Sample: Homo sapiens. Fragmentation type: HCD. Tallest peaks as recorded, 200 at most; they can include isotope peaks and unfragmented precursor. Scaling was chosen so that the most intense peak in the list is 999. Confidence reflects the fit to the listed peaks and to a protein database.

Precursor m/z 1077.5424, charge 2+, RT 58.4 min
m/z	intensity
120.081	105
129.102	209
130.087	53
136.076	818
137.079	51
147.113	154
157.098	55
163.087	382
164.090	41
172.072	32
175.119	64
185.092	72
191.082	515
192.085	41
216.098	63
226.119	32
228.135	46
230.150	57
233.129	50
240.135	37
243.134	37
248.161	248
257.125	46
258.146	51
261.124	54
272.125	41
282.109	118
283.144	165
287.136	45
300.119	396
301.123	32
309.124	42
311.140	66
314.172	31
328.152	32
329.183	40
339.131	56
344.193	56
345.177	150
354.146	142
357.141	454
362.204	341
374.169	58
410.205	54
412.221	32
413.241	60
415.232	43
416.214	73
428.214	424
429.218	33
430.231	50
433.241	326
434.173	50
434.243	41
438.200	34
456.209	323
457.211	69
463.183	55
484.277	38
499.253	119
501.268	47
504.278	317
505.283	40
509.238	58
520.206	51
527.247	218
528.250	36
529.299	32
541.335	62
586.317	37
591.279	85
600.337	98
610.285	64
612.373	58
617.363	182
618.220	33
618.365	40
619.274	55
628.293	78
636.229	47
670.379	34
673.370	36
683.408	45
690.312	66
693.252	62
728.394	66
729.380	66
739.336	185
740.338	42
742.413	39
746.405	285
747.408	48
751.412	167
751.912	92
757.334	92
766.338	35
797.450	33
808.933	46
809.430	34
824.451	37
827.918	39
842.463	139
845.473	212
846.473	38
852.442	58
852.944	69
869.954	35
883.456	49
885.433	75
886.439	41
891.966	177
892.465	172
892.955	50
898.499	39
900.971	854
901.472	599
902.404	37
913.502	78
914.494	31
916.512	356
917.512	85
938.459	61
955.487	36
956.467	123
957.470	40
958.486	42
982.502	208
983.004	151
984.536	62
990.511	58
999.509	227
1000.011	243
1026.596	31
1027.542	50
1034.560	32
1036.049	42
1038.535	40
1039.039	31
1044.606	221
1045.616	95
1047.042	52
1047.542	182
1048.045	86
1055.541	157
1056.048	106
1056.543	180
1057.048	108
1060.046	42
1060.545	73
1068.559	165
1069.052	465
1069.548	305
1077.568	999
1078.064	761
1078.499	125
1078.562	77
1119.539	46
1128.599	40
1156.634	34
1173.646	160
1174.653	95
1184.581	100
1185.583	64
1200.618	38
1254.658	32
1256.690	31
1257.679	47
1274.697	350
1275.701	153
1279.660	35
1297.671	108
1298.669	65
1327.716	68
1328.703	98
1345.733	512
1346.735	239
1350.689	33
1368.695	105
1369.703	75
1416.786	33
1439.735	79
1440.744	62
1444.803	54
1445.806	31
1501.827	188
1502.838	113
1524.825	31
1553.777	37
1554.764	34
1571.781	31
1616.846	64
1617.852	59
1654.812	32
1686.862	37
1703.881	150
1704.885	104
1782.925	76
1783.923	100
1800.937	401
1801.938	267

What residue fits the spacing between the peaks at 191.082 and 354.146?
The gap comes to 163.064. The residue that fits is tyrosine (Y), residue mass 163.063.

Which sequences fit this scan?
(+43.01)-FYPSDGVATEKAVELAANTK - 99%

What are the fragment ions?
F immonium = 120.081, y1-H2O = 129.102, y1-NH3 = 130.087, Y immonium = 136.076, Y immonium 13C = 137.079, y1 = 147.113, internal-GV = 157.098, a1 = 163.087, a1 13C = 164.090, internal-PS = 185.092, b1 = 191.082, b1 13C = 192.085, internal-NT = 216.098, internal-GVA = 228.135, y2-H2O = 230.150, internal-YP-CO = 233.129, internal-EK-H2O = 240.135, internal-EL = 243.134, y2 = 248.161, internal-AAN = 257.125, internal-EK = 258.146, internal-YP = 261.124, internal-DGV = 272.125, internal-PSD-H2O = 282.109, internal-ANT = 287.136, internal-PSD = 300.119, internal-PSD 13C = 301.123, internal-ELA = 314.172, internal-EKA = 329.183, y3-H2O = 344.193, y3-NH3 = 345.177, b2 = 354.146, internal-PSDG = 357.141, y3 = 362.204, internal-AVEL = 413.241, y4-H2O = 415.232, y4-NH3 = 416.214, internal-ATEK = 430.231, y4 = 433.241, y4 13C = 434.243, internal-PSDGV = 456.209, internal-PSDGV 13C = 457.211, internal-YPSD = 463.183, y5 = 504.278, y5 13C = 505.283, internal-PSDGVA = 527.247, internal-PSDGVA 13C = 528.250, y6-NH3 = 600.337, y6 = 617.363, y6 13C = 618.365, y13(2+) = 673.370, y7-H2O = 728.394, y7-NH3 = 729.380, y15-H2O(2+) = 742.413, y7 = 746.405, y7 13C = 747.408, y15(2+) = 751.412, y15(2+) 13C = 751.912, y16(2+) = 808.933, y16(2+) 13C = 809.430, y8 = 845.473, y8 13C = 846.473, y17(2+) = 852.442, y17(2+) 13C = 852.944, y18-H2O(2+) = 891.966, y18-H2O(2+) 13C = 892.465, y9-H2O = 898.499, y18(2+) = 900.971, y18(2+) 13C = 901.472, y9 = 916.512, y9 13C = 917.512, y19(2+) = 982.502, y19(2+) 13C = 983.004, y10-H2O = 1026.596, y10 = 1044.606, y10 13C = 1045.616, y11 = 1173.646, y11 13C = 1174.653, y12-H2O = 1256.690, y12-NH3 = 1257.679, y12 = 1274.697, y12 13C = 1275.701, y13-H2O = 1327.716, y13-NH3 = 1328.703, y13 = 1345.733, y13 13C = 1346.735, y14 = 1444.803, y14 13C = 1445.806, y15 = 1501.827, y15 13C = 1502.838, y16 = 1616.846, y16 13C = 1617.852, y17-NH3 = 1686.862, y17 = 1703.881, y17 13C = 1704.885, y18-H2O = 1782.925, y18-NH3 = 1783.923, y18 = 1800.937, y18 13C = 1801.938

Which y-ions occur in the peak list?
y1, y2, y3, y4, y5, y6, y7, y8, y9, y10, y11, y12, y13, y14, y15, y16, y17, y18 and y19.

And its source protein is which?
Transketolase (TKT, P29401), residues 446 to 465.